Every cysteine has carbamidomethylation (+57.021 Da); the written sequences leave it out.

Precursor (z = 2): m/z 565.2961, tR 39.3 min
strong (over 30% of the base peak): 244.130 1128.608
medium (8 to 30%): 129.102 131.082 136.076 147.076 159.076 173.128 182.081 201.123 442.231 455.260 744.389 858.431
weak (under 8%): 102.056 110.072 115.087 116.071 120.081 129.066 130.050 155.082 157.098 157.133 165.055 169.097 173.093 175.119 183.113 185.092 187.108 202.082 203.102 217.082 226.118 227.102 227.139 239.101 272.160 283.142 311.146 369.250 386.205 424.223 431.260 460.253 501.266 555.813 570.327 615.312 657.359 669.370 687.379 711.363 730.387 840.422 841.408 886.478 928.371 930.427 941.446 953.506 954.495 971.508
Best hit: SALNSSKPTPQ (prob. 99%)
Chemical formula: C47H80N14O18 | Intensity explained: 40% | Source protein: Ribosomal protein S6 kinase alpha-1 (Rps6ka1, P18653) | Position in protein: 692-702 | Protein's organism: Mus musculus | Measured neutral mass: 1128.578 Da | Residues the ladder does not order: S1-A2, P8-T9
Identified fragments: y1 = 147.08 | y2 = 244.13 | y4 = 442.23 | y5 = 570.33 | y6 = 657.36 | y7 = 744.39 | y8 = 858.43 | y9 = 971.51 | b2 = 159.08 | b3 = 272.16 | b4 = 386.21 | b9 = 886.48 | y1-H2O = 129.07 | y1-NH3 = 130.05 | y2-H2O = 226.12 | y2-NH3 = 227.10 | y4-H2O = 424.22 | y8-H2O = 840.42 | y8-NH3 = 841.41 | y9-H2O = 953.51 | y9-NH3 = 954.50 | a2 = 131.08

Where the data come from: Sample origin: Mus musculus. The peptides went into the measurement without being digested by a protease. Instrument = Q Exactive.